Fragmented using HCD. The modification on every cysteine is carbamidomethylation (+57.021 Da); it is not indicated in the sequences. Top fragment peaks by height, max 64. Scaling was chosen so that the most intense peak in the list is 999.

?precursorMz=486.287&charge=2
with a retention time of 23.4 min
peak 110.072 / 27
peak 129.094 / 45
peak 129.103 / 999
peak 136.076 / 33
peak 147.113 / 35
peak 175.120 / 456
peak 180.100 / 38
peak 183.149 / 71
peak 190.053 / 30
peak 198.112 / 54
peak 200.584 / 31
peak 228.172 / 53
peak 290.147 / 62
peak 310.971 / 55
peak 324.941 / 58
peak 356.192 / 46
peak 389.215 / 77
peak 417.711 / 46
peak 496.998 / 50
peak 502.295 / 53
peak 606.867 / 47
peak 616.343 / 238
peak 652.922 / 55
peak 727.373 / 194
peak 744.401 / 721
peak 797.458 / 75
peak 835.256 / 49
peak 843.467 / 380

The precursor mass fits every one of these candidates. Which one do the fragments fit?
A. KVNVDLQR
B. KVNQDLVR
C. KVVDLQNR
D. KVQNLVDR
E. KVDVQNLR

It is D, KVQNLVDR.

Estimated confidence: 99%
Assignments: 175.120 y1; 228.172 b2; 290.147 y2; 356.192 internal QNL; 389.215 y3; 502.295 y4; 616.343 y5; 727.373 y6-NH3; 744.401 y6; 797.458 b7; 843.467 y7